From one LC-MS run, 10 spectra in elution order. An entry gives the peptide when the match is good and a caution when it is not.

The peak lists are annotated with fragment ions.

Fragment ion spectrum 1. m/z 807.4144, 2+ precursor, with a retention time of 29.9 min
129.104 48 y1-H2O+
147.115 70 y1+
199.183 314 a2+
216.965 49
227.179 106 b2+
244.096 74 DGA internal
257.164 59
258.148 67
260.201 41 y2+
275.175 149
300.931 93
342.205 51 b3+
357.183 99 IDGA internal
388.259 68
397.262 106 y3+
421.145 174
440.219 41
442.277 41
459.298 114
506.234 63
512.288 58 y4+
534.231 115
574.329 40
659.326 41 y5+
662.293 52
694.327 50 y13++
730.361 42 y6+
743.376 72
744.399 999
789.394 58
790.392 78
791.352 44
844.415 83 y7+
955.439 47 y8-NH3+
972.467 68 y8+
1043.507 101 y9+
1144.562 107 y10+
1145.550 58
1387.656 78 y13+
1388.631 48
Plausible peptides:
1. IIDGATAQNAM(+15.99)N(+0.98)HIK	0.99
Calculated mass: 1612.7879 Da

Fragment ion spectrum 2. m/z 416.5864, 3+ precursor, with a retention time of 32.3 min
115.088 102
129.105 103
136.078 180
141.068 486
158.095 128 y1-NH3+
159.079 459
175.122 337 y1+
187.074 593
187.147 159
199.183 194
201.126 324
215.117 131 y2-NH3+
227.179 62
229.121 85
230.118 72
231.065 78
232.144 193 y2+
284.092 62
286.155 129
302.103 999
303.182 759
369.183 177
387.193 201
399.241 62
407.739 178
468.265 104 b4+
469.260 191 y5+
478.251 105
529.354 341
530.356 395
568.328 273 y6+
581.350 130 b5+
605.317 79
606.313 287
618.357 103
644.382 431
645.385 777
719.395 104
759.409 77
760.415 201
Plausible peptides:
1. KNPQIVVGT(-18.01)PGR	0.85
Calculated mass: 1246.7146 Da

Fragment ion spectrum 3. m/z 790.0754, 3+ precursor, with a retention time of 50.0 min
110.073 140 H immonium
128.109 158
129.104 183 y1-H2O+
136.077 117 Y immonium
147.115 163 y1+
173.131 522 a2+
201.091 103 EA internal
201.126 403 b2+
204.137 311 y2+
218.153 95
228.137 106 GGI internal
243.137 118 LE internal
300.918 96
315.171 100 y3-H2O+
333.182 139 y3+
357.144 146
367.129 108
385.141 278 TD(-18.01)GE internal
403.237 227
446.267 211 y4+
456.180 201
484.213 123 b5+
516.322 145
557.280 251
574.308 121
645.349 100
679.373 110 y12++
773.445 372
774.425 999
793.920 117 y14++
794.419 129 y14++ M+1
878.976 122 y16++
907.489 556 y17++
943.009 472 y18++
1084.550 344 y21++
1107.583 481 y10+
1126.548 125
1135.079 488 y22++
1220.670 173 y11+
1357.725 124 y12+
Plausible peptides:
1. VTD(-18.01)GEAGGITQHIGAYQLELEGK	0.60
2. VTDGE(-18.01)AGGITQHIGAYQLELEGK	0.25

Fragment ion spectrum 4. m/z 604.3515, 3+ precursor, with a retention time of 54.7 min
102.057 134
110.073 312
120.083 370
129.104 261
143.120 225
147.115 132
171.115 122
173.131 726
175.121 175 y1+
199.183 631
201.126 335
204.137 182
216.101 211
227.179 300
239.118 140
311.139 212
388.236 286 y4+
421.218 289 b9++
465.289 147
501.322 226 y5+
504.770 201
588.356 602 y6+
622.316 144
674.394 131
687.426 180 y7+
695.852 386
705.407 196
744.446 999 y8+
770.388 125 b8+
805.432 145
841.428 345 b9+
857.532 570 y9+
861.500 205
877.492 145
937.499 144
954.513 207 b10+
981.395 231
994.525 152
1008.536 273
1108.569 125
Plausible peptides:
1. N(+0.98)KGNLGANAILGVSIAAAR	0.35
2. NKGN(+0.98)LGANAILGVSIAAAR	0.30
3. NKGNLGAN(+0.98)AILGVSIAAAR	0.30

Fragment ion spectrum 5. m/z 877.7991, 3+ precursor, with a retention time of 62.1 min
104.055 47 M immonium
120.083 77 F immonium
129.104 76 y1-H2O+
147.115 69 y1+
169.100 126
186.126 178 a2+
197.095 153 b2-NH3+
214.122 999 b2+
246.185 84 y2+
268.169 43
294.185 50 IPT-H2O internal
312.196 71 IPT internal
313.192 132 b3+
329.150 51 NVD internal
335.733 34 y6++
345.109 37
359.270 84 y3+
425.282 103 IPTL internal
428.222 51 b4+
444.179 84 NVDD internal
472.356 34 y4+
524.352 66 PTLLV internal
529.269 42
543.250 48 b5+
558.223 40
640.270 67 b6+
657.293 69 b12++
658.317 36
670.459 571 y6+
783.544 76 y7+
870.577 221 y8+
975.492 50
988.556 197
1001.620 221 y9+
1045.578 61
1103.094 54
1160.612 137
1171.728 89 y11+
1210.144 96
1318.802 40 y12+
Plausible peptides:
1. VNVDDN(-17.03)P(+15.99)DTSKEFGIMSIPTLLVK	0.40

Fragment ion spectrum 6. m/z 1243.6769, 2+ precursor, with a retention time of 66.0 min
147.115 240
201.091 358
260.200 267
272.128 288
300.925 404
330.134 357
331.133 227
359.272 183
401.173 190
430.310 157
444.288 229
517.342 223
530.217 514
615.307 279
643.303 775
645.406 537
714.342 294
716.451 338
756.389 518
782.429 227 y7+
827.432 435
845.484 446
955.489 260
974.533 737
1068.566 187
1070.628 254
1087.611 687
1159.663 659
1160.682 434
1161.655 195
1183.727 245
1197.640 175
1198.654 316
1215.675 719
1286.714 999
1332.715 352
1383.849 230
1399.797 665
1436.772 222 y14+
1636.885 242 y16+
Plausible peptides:
1. LTNFGAFVTVNGVDGLVHISQLAN	0.55

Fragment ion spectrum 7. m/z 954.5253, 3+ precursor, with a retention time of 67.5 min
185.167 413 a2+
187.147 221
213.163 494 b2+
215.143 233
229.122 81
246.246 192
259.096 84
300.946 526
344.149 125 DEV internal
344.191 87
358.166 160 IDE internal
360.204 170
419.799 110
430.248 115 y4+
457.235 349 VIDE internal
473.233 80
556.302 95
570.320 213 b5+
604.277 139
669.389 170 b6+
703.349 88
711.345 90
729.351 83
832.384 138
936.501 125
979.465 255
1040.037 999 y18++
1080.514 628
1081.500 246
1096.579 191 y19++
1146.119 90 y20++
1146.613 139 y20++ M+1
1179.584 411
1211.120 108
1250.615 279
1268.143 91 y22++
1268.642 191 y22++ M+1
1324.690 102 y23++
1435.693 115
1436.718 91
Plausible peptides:
1. LVIDEVIPAELLDDETKYFINPTGR at M+1	0.90
Calculated mass: 2859.4906 Da

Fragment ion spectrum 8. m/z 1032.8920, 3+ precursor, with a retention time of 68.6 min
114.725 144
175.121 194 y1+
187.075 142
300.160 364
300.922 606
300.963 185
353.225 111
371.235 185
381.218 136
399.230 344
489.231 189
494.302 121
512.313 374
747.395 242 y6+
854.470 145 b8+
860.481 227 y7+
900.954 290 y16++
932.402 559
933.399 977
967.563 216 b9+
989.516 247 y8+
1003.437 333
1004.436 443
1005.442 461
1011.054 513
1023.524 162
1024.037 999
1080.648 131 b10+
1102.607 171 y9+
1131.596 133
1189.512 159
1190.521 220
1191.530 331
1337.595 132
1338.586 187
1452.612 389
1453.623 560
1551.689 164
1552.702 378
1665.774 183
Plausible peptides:
1. LGVNIDELLLSQPDTGEQALEIC(+57.02)EALVR at M+1	0.90
Calculated mass: 3094.5856 Da

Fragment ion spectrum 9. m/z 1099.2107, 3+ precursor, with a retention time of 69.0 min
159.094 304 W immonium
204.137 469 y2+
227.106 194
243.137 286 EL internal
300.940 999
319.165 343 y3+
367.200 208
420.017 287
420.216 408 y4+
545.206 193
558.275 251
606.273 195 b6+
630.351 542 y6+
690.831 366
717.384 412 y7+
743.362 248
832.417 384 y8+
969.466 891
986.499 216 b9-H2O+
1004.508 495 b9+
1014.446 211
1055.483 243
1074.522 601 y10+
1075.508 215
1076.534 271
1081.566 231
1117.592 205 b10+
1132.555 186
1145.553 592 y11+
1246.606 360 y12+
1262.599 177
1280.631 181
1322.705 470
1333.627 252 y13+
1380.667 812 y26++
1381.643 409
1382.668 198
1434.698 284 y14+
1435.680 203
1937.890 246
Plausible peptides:
1. FGSGWAWLVLSN(+0.98)GELEITSTANQDSPLTDGK at M+1	0.85
Calculated mass: 3293.5728 Da

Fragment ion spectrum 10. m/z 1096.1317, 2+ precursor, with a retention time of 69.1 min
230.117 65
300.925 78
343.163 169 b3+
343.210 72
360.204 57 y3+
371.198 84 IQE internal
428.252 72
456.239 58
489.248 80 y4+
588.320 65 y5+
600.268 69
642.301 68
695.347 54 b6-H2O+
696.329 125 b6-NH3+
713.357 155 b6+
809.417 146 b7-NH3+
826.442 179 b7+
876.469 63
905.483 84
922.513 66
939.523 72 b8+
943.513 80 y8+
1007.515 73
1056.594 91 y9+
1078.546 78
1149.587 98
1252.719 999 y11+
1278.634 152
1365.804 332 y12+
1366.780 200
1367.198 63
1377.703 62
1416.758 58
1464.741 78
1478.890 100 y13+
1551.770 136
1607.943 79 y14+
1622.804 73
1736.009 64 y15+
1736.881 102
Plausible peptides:
1. IN(+0.98)NIQEILPVLQQVVEQGR	0.55
2. INN(+0.98)IQEILPVLQQVVEQGR	0.40

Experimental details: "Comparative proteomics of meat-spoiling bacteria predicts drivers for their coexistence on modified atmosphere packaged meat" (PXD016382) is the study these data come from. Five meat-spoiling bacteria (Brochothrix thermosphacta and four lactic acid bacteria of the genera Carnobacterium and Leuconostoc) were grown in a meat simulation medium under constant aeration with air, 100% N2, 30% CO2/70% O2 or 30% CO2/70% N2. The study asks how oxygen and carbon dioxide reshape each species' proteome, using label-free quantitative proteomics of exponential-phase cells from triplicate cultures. Sample conditions: material: bacterial cells; medium: meat simulation medium; time: exponential growth phase. Digestion enzyme: trypsin. For these measurements the instrument was Q Exactive HF-X and fragmentation was done by HCD.